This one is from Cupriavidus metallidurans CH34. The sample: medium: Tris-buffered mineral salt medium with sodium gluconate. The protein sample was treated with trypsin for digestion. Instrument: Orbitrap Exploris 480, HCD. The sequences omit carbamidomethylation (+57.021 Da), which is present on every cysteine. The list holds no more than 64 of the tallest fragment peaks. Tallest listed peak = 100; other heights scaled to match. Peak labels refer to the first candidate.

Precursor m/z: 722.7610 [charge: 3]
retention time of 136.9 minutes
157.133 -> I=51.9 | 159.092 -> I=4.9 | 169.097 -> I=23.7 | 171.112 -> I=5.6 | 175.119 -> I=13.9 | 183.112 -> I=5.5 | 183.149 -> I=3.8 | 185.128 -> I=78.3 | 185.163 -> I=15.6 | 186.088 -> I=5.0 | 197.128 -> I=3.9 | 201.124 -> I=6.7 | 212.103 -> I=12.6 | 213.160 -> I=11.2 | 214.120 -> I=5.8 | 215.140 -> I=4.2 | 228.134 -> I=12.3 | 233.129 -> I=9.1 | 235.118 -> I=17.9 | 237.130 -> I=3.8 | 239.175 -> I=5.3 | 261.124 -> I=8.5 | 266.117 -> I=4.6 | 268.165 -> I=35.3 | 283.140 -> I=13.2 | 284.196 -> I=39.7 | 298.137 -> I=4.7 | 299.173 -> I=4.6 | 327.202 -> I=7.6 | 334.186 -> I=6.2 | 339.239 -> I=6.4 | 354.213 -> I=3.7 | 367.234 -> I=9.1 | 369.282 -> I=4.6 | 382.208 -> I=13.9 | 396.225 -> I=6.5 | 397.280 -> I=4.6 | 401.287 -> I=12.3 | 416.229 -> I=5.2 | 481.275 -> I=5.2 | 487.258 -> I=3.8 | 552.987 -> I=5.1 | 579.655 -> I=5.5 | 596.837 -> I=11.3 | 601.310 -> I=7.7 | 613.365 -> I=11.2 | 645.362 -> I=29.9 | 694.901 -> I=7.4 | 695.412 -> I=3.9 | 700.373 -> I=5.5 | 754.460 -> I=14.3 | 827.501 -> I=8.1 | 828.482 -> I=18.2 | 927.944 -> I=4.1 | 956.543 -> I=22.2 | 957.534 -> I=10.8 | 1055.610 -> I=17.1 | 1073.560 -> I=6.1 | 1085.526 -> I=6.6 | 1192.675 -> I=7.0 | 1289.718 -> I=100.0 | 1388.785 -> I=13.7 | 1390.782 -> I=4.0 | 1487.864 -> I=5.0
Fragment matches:
ion	m/z
y11	1289.718
b2	185.128
a2	157.133
b3	284.196
internal-PAV	268.165
y11 2+	645.362
internal-PA	169.097
y8	956.543
y15 2+	828.482
internal-PH	235.118
y9	1055.610
internal-IV-CO	185.163
internal-NPAV	382.208
y1	175.119
y12	1388.785
internal-NPA	283.140
internal-NP	212.103
internal-IN	228.134
y3	401.287
y10 2+	596.837
internal-IV	213.160
y5	613.365
internal-PAVV	367.234
y7	827.501
internal-VIN	327.202
y12 2+	694.901
y10	1192.675
internal-INPA	396.225
internal-VPH	334.186
internal-AV	171.112
y13	1487.864
b4	397.280
internal-TL	215.140
internal-VP	197.128
Candidate: AIVINPAVVPHVETLPDLIR (near certain)
Formula: C100H168N26O27; Cleavages seen: 14 of 19; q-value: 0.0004; Protein match: Extra-cytoplasmic solute receptor protein (bug, Q1LMJ2); Protein positions: 133-152; Taxon: Cupriavidus metallidurans; Neutral mass: 2165.261 Da; Residues whose order the peaks leave open: A1-I2, P6-A7, T14-L15, P16-D17